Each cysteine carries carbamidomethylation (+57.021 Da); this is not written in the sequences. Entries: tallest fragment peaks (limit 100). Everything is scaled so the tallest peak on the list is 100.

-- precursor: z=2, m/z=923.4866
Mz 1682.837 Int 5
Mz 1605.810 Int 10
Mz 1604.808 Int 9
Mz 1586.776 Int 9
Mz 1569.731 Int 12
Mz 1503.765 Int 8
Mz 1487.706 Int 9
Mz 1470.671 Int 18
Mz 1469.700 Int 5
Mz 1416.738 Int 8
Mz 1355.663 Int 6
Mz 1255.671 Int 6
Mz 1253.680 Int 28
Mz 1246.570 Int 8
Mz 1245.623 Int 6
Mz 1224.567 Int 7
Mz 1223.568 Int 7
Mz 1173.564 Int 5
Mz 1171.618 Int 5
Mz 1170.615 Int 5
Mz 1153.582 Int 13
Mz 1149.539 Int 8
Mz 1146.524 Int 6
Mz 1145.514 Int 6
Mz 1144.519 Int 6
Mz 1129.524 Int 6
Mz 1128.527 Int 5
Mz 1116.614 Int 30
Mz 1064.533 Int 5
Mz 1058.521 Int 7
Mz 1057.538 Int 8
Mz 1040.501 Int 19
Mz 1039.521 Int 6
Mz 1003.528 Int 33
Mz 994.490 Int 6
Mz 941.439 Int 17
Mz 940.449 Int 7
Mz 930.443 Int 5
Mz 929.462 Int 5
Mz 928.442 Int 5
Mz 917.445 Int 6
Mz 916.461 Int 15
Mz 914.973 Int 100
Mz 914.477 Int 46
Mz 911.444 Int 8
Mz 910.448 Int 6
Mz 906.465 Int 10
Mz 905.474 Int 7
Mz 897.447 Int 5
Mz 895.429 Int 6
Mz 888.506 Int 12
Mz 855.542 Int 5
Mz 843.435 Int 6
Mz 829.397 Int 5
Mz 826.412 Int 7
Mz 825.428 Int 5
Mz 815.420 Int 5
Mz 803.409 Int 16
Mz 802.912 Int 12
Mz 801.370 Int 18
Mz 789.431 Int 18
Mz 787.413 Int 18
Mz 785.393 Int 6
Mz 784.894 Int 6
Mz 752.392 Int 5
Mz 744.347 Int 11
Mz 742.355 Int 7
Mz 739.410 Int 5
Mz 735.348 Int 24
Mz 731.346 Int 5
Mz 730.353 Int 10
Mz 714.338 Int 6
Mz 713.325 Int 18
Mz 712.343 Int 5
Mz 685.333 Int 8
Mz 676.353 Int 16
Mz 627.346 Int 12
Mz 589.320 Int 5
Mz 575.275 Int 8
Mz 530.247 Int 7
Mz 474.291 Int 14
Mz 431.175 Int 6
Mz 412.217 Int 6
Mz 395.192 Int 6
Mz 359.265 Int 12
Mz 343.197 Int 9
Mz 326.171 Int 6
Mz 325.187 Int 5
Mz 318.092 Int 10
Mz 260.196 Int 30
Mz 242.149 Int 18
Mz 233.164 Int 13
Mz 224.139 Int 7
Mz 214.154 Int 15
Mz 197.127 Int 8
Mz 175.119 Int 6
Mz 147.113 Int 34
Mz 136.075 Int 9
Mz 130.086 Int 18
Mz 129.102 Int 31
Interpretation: QLTSYHLDVLSDDVIK
Chance of being right: 0.99
Not ruled out: none in contention
Modified residues: none
Formula: C82H132N20O28
Theoretical neutral mass: 1844.9520 Da
Precursor mass error: +3.6 ppm
Neutral mass: 1844.959 Da
What each peak is:
ion	m/z
y_1	147.113
y_2	260.196
y_3	359.265
y_4	474.291
y_5	589.320
y_6	676.353
y_7	789.431
y_8	888.506
y_9	1003.528
y_10	1116.614
y_11	1253.680
y_11^2	627.346
y_12	1416.738
y_13	1503.765
y_13^2	752.392
y_14	1604.808
y_14^2	802.912
b_2	242.149
b_3	343.197
b_6	730.353
b_7	843.435
b_9	1057.538
b_10	1170.615
b_13	1487.706
b_13^2	744.347
b_14	1586.776
y_1-H2O	129.102
y_1-NH3	130.086
b_2-H2O	224.139
b_3-H2O	325.187
b_3-NH3	326.171
b_4-H2O	412.217
b_5-H2O	575.275
b_6-H2O	712.343
b_6-NH3	713.325
b_7-H2O	825.428
b_7-NH3	826.412
b_8-H2O	940.449
b_8-NH3	941.439
b_9-H2O	1039.521
b_9-NH3	1040.501
b_10-NH3	1153.582
b_12-NH3	1355.663
b_13-H2O	1469.700
b_13-NH3	1470.671
b_13-H2O^2	735.348
b_14-NH3	1569.731
b_14-H2O^2	784.894
b_15-NH3	1682.837
a_2	214.154
precursor-H2O^2	914.477
precursor-NH3^2	914.973
internal-SDD	318.092
internal-LSDD	431.175
imm. Y	136.075
b_14-H2O^2+i	785.393
y_14^2+i	803.409
b_10+i	1171.618
y_14+i	1605.810
Another precursor seems to contribute: AYHEQLSVSEITNACFEPANQMVK/3 at m/z 922.77, with b_6 742.355, y_7 787.413, y_8 916.461, b_10 1144.519

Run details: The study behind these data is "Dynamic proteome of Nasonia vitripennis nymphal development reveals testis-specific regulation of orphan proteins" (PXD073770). Sample organism: Nasonia vitripennis. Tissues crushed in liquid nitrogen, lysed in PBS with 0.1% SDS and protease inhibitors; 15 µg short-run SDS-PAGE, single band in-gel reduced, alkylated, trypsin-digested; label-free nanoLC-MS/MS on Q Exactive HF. Cleaved with trypsin. The mass spectrometer used for acquisition was Q Exactive HF.